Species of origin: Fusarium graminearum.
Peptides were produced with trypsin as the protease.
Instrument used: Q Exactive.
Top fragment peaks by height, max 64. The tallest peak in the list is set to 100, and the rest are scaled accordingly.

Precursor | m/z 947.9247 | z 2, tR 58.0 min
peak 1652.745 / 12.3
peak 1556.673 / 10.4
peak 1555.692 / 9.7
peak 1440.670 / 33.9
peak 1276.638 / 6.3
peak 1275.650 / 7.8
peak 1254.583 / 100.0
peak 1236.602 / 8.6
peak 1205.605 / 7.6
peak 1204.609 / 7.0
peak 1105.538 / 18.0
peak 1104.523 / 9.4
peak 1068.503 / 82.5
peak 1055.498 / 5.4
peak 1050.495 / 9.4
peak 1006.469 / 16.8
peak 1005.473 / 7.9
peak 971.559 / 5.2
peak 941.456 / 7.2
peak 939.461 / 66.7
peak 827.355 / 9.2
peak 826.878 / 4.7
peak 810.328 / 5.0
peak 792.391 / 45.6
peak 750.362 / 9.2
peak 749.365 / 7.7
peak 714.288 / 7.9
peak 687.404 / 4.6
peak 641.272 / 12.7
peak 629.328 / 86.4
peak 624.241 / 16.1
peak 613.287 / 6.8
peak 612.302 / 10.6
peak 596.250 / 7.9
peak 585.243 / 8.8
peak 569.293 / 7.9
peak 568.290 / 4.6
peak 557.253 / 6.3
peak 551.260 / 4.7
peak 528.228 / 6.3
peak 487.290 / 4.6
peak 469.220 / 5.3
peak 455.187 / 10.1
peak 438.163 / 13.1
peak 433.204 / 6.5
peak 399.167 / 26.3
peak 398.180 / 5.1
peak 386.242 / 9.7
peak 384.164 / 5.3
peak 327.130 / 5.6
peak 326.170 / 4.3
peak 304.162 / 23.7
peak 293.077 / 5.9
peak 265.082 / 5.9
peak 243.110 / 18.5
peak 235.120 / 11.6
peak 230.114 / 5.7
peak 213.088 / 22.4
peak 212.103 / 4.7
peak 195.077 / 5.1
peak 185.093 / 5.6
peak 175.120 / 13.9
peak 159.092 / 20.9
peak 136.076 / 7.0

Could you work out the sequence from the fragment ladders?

The neutral mass of the precursor (m/z 947.9247, 2+) is 1893.835 Da.

For the y series, read from the C-terminus and start from water plus a proton (19.018):
y1 175.120: +156.102 = R
y2 304.162: +129.042 = E
y3 433.204: +129.042 = E
y5 629.328: +196.124 = a gap, perhaps P + V
y6 792.391: +163.063 = Y
y7 939.461: +147.070 = F
y8 1068.503: +129.042 = E
y9 1254.583: +186.080 = W
y10 1440.670: +186.087 = W
y11 1555.692: +115.022 = D
y12 1652.745: +97.053 = P
Interval from the last y ion to the full peptide (MH+): 242.10 = a gap, perhaps N + Q

The b series goes from the N-terminus, and its starting value is a proton (1.007):
b(n) 243.110: +242.103 = a gap, perhaps N + Q
b(n) 455.187: +212.077 = a gap, perhaps D + P
b(n) 641.272: +186.085 = W
b(n) 827.355: +186.083 = W

Together the steps give <242.103>PDWWEFY<196.124>EER, with each open stretch written as its mass.

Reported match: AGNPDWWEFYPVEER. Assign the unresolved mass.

242.103 Da is AGN, whose residues add up to 242.102.
196.124 Da is PV, whose residues add up to 196.121.
The peptide's calculated mass is 1893.832 Da.

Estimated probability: 0.99
Fragment assignments: 175.12 [y1] | 304.16 [y2] | 433.20 [y3] | 629.33 [y5] | 792.39 [y6] | 939.46 [y7] | 1068.50 [y8] | 1254.58 [y9] | 1440.67 [y10] | 1555.69 [y11] | 1652.75 [y12] | 826.88 [y12(2+)] | 243.11 [b3] | 455.19 [b5] | 641.27 [b6] | 827.36 [b7] | 612.30 [y5-NH3] | 1050.50 [y8-H2O] | 438.16 [b5-NH3] | 624.24 [b6-NH3] | 810.33 [b7-NH3] | 185.09 [internal-PD-CO] | 212.10 [internal-NP] | 213.09 [internal-PD] | 326.17 [internal-PVE] | 327.13 [internal-NPD] | 399.17 [internal-PDW] | 714.29 [internal-PDWWE] | 136.08 [imm Y] | 159.09 [imm W]